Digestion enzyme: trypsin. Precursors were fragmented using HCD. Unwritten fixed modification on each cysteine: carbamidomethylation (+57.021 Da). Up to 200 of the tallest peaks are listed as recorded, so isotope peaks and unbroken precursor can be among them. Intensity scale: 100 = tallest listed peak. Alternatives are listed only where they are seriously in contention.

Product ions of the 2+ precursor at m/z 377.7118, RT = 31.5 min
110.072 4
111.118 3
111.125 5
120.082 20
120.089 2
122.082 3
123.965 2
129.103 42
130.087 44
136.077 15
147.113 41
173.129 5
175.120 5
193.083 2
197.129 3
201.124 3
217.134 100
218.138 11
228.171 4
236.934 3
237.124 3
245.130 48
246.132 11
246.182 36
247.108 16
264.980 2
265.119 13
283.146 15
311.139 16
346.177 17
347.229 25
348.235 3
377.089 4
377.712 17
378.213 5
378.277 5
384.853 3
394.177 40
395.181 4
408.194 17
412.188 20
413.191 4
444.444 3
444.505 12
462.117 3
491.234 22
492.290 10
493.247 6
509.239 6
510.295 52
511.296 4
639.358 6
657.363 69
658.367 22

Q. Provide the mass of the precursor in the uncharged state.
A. Multiplying (m/z − 1.00728) by 2 gives a neutral mass of 753.409 Da.

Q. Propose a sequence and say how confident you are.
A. PFYTVK (99%)

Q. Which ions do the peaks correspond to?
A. 147.113 [y1], 246.182 [y2], 347.229 [y3], 510.295 [y4], 657.363 [y5], 245.130 [b2], 408.194 [b3], 509.239 [b4], 129.103 [y1-H2O], 130.087 [y1-NH3], 228.171 [y2-H2O], 639.358 [y5-H2O], 491.234 [b4-H2O], 217.134 [a2], 377.712 [precursor++], 173.129 [int TV-CO], 201.124 [int TV], 237.124 [int YT-CO], 247.108 [int YT-H2O], 265.119 [int YT], 283.146 [int FY-CO], 311.139 [int FY], 394.177 [int FYT-H2O], 412.188 [int FYT], 120.082 [Imm-F], 136.077 [Imm-Y], 218.138 [a2 M+1], 246.132 [b2 M+1], 348.235 [y3 M+1], 378.213 [precursor++ M+1], 395.181 [int FYT-H2O M+1], 413.191 [int FYT M+1], 511.296 [y4 M+1], 658.367 [y5 M+1]

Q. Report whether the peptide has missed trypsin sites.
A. Zero missed sites.

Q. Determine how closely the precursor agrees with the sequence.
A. Calculated m/z: 377.7103; error: +3.9 ppm.

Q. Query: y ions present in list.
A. y1, y2, y3, y4 and y5.

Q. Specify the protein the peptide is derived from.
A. Antizyme inhibitor 1 (AZIN1, O14977), residues 64 to 69.